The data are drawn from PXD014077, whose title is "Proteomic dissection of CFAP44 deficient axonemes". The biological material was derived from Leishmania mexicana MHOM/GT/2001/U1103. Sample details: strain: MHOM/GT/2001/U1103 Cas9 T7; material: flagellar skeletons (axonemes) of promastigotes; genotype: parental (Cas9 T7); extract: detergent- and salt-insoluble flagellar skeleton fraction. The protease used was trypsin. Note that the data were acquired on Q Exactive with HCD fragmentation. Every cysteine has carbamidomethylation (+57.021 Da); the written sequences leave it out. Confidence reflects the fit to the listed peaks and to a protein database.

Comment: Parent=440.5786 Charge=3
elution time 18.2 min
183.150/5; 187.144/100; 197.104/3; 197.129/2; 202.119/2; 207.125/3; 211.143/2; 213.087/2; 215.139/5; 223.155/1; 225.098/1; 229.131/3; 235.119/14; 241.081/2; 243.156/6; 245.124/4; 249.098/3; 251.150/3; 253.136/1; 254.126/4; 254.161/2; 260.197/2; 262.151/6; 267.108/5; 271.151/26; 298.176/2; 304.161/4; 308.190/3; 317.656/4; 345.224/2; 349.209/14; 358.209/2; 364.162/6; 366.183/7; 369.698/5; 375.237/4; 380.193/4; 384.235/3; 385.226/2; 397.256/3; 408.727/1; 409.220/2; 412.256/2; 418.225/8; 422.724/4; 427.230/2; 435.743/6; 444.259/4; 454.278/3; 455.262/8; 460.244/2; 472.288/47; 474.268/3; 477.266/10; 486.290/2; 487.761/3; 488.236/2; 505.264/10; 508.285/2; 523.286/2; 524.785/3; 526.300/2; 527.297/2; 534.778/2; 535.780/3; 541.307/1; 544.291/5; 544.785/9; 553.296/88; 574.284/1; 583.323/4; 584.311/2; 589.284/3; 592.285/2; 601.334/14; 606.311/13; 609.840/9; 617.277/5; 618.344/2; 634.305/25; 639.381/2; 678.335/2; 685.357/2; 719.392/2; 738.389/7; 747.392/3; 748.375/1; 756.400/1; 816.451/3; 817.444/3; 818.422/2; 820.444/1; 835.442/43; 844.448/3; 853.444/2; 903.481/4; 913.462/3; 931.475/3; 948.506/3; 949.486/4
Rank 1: TIGGRPHEPLSR
P(correct): 0.99
Molecular formula: C56H94N20O17; Error: +2.6 ppm; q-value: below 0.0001; Species: Leishmania mexicana; Neutral mass: 1318.714 Da
Assignments: {"183.150": "int. PL-CO", "187.144": "a2", "197.129": "b2-H2O", "207.125": "int. PH-CO", "211.143": "int. PL", "215.139": "b2", "235.119": "int. PH", "245.124": "y2-NH3", "249.098": "int. HE-H2O", "254.161": "int. RP", "262.151": "y2", "267.108": "int. HE", "271.151": "int. GGR", "298.176": "int. PLS", "358.209": "y3-NH3", "364.162": "int. PHE", "369.698": "y6²⁺", "375.237": "y3", "384.235": "int. IGGR", "409.220": "y7-H2O²⁺", "418.225": "y7²⁺", "454.278": "y4-H2O", "455.262": "y4-NH3", "472.288": "y4", "487.761": "y8-NH3²⁺", "524.785": "y9²⁺", "544.291": "y10-H2O²⁺", "544.785": "y10-NH3²⁺", "553.296": "y10²⁺", "583.323": "y5-H2O", "601.334": "y5", "609.840": "y11²⁺", "719.392": "b7", "738.389": "y6", "818.422": "y7-NH3", "835.442": "y7"}